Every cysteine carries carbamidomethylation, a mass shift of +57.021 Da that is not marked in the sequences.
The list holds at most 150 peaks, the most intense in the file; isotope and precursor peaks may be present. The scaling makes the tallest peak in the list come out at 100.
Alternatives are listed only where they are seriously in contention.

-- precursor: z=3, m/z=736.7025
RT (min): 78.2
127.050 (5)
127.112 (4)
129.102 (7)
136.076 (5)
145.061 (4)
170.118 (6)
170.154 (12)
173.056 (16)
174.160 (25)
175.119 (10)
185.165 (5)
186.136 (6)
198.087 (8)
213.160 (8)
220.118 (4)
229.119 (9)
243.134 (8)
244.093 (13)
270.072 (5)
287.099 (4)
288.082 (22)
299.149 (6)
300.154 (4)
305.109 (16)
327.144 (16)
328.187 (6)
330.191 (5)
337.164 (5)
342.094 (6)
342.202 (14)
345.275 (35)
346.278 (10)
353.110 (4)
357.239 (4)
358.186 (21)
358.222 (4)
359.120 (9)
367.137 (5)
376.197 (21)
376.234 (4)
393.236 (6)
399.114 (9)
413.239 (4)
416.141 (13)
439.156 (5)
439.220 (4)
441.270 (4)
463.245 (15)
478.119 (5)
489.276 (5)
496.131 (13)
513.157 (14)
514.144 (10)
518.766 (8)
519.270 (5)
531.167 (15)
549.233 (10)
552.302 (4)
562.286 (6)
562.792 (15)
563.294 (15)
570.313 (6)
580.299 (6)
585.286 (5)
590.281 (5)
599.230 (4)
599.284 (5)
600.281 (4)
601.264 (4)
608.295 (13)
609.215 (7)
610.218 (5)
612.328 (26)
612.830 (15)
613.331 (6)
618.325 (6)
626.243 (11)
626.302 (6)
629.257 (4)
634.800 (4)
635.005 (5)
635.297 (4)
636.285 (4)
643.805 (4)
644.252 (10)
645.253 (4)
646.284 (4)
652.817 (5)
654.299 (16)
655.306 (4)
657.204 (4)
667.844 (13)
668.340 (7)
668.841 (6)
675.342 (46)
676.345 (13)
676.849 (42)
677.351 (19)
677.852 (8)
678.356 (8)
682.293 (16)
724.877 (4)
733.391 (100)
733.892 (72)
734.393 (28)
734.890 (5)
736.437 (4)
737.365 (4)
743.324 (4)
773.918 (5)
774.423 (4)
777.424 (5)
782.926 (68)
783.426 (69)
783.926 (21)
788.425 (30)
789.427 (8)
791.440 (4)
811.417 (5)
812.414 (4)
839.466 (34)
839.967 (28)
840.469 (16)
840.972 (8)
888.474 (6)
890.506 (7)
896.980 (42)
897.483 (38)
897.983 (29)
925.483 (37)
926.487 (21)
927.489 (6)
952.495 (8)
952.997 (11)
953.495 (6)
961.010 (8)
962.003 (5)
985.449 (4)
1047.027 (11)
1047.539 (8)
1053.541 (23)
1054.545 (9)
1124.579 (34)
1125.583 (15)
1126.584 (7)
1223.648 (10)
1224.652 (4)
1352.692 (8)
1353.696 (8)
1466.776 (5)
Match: N[Deamidated]GDQDLVLEVAQHLGENTVR, 98%
Modifications: deamidation on N1; Molecular formula: C92H150N28O35; Theoretical neutral mass: 2207.0818 Da; Precursor mass error: +1.7 ppm; Cleavages seen: 17 of 19; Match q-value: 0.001; Order not shown by the fragments: N17-V19
Peaks accounted for:
175.12 → y1
489.28 → y4
618.33 → y5
675.34 → y6
788.43 → y7
925.48 → y8
463.25 → y8++
1053.54 → y9
1124.58 → y10
562.79 → y10++
1223.65 → y11
612.33 → y11++
1352.69 → y12
676.85 → y12++
733.39 → y13++
782.93 → y14++
839.47 → y15++
896.98 → y16++
961.01 → y17++
1047.03 → y19++
173.06 → b2
288.08 → b3
416.14 → b4
531.17 → b5
644.25 → b6
743.32 → b7
985.45 → b9
518.77 → y9-NH3++
667.84 → y12-H2O++
724.88 → y13-NH3++
773.92 → y14-H2O++
888.47 → y16-NH3++
952.50 → y17-NH3++
270.07 → b3-H2O
399.11 → b4-NH3
513.16 → b5-H2O
514.14 → b5-NH3
626.24 → b6-H2O
145.06 → a2
185.17 → internal-LV-CO
213.16 → internal-LV
229.12 → internal-DL
243.13 → internal-LE
244.09 → internal-DQ
300.15 → internal-EVA
328.19 → internal-DLV
337.16 → internal-AQH
342.20 → internal-VLE
359.12 → internal-DQD
413.24 → internal-LEVA
441.27 → internal-DLVL
519.27 → y9-NH3++ isotope
563.29 → y10++ isotope
612.83 → y11++ isotope
613.33 → y11++ 2nd isotope
645.25 → b6 isotope
668.34 → y12-H2O++ isotope
668.84 → y12-H2O++ 2nd isotope
676.35 → y6 isotope
677.35 → y12++ isotope
677.85 → y12++ 2nd isotope
678.36 → y12++ 3rd isotope
733.89 → y13++ isotope
734.39 → y13++ 2nd isotope
734.89 → y13++ 3rd isotope
774.42 → y14-H2O++ isotope
783.43 → y14++ isotope
783.93 → y14++ 2nd isotope
789.43 → y7 isotope
839.97 → y15++ isotope
840.47 → y15++ 2nd isotope
840.97 → y15++ 3rd isotope
897.48 → y16++ isotope
897.98 → y16++ 2nd isotope
926.49 → y8 isotope
927.49 → y8 2nd isotope
953.00 → y17-NH3++ isotope
953.50 → y17-NH3++ 2nd isotope
1054.55 → y9 isotope
1125.58 → y10 isotope
1126.58 → y10 2nd isotope
1224.65 → y11 isotope
1353.70 → y12 isotope

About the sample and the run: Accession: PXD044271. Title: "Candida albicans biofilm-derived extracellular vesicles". The sample comes from Candida albicans. The sample: strain: SC5314; material: biofilm-derived extracellular vesicles; medium: RPMI 1640 with HEPES; time: 48 h biofilm growth. The peptides result from digestion with trypsin. The spectra were recorded on Q Exactive HF.